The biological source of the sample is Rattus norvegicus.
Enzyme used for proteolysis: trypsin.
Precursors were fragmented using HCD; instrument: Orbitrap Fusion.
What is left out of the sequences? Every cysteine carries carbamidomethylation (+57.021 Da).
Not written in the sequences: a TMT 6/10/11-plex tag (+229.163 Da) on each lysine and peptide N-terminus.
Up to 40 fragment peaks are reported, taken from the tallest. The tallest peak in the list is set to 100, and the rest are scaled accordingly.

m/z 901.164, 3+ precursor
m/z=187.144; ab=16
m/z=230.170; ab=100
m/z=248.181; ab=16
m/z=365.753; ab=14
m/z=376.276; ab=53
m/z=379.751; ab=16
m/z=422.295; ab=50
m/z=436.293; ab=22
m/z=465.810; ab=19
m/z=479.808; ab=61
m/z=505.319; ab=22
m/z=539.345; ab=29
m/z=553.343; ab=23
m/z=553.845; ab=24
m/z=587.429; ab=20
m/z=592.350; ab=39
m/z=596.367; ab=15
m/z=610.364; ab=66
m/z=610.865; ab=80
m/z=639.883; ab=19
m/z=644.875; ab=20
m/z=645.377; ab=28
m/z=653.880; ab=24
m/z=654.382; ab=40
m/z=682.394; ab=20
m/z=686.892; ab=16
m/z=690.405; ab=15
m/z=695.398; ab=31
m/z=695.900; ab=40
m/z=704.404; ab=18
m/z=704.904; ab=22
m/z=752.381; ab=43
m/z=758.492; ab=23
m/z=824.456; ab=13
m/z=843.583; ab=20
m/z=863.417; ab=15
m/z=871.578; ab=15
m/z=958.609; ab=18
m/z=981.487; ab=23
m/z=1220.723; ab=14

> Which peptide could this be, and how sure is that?
1. KGGGISFNSTVTLTQCSEK: very high, 99%

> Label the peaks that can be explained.
230.170 whole tag | 376.276 y1 | 379.751 b4++ | 436.293 b5++ | 479.808 b6++ | 505.319 y2 | 553.343 b7++ | 553.845 b7++ iso1 | 587.429 b1 | 592.350 y3 | 610.364 b8++ | 610.865 b8++ iso1 | 644.875 b9-H2O++ | 645.377 b9-H2O++ iso1 | 653.880 b9++ | 695.398 b10-H2O++ | 695.900 b10-H2O++ iso1 | 704.404 b10++ | 704.904 b10++ iso1 | 752.381 y4 | 758.492 b4 | 843.583 a5 | 863.417 y5-NH3 | 871.578 b5 | 958.609 b6 | 981.487 y6

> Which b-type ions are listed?
b1, b4, b5, b6, b7, b8, b9 and b10.

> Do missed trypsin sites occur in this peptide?
1 found, after K1.

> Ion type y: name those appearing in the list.
y1, y2, y3, y4 and y6.